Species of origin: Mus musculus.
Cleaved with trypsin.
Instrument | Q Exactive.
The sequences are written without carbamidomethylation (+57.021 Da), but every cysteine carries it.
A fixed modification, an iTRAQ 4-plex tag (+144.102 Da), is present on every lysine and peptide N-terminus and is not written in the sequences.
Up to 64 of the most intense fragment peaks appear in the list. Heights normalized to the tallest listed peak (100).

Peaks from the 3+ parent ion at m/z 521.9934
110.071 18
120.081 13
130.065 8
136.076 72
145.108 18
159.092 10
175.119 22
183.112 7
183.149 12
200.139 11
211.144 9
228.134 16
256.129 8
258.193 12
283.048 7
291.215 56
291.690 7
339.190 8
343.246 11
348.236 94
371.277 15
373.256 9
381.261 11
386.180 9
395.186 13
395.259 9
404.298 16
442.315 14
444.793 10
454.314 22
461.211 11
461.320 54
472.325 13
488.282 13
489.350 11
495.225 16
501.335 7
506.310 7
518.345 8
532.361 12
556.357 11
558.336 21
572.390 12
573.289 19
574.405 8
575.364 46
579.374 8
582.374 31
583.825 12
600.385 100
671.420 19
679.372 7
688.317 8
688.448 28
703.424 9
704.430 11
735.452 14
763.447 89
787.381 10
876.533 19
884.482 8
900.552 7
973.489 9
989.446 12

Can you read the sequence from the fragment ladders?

For precursor m/z 521.9934 and charge 3+: neutral mass 1562.958 Da.

y ions, from the C-terminus, starting at water plus a proton (19.018):
y1 291.215: +272.197 = K(+144.10)
y2 348.236: +57.021 = G
y3 461.320: +113.084 = L/I
y4 575.364: +114.044 = N
y5 688.448: +113.084 = L/I
How far from the last y ion to MH+? 875.52 = a stretch of undetermined residues

From a start of one proton (1.007), the b ions read from the N-terminal end:
b1 258.193: +257.186 = L/I with the terminal +144.10
b2 371.277: +113.084 = L/I
b3 472.325: +101.048 = T
b4 600.385: +128.060 = Q
b5 763.447: +163.062 = Y
b6 876.533: +113.086 = L/I

Result: LLTQYILNLGK, 1562.964 Da (calculated). The mass differences alone cannot distinguish L from I.

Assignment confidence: confident
Peak labels: 136.076 -> Imm-Y; 145.108 -> tag ion; 200.139 -> internal LN-CO; 228.134 -> internal LN; 258.193 -> b1+; 291.215 -> y1+; 348.236 -> y2+; 371.277 -> b2+; 454.314 -> b3-H2O+; 461.320 -> y3+; 472.325 -> b3+; 558.336 -> y4-NH3+; 572.390 -> a4+; 575.364 -> y4+; 582.374 -> b4-H2O+; 600.385 -> b4+; 671.420 -> y5-NH3+; 688.448 -> y5+; 735.452 -> a5+; 763.447 -> b5+; 876.533 -> b6+